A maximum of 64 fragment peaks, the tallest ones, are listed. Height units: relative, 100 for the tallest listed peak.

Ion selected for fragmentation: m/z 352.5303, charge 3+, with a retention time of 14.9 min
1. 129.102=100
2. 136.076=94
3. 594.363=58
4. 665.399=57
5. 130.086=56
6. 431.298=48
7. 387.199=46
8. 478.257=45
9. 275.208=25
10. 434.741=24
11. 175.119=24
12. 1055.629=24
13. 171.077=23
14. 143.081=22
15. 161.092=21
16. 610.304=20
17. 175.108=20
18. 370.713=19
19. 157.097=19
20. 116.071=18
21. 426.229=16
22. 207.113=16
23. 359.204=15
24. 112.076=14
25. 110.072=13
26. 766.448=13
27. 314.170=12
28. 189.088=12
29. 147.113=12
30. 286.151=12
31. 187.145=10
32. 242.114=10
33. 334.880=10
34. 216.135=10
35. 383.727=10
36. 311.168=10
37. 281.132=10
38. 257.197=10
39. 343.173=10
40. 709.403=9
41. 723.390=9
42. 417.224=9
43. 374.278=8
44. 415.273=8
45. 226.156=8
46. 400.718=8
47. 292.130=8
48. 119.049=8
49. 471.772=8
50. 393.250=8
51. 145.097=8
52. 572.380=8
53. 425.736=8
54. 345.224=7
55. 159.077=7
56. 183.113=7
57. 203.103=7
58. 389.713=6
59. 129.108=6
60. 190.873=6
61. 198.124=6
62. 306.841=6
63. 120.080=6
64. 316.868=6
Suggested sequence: TTSTAYGVKK (prob. 0.99)
Modified residues: none; Molecular formula: C46H78N12O16; Calculated mass: 1054.5659 Da; Intensity explained: 45%; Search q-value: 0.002; Protein match: Collagen alpha-1(XVII) chain (COL17A1, Q9UMD9); Position in protein: 300-309; Protein's organism: Homo sapiens; Observed mass: 1054.569 Da; Order not shown by the fragments: none
Assigned peaks:
- 147.113: y1+
- 275.208: y2+
- 374.278: y3+
- 431.298: y4+
- 594.363: y5+
- 665.399: y6+
- 766.448: y7+
- 383.727: y7++
- 203.103: b2+
- 129.102: y1-H2O+
- 130.086: y1-NH3+
- 257.197: y2-H2O+
- 175.108: a2+
- 292.130: int AYG
- 136.076: Y immonium

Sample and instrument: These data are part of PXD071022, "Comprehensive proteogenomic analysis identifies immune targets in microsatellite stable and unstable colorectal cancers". Material from Homo sapiens was analysed. Sample conditions: material: primary tumor tissue (colon); clinical group: colorectal adenocarcinoma; extract: HLA class I peptides (W6/32 immunoprecipitation). Enzyme field: none; sample not digested. Analysis was carried out on Orbitrap Ascend.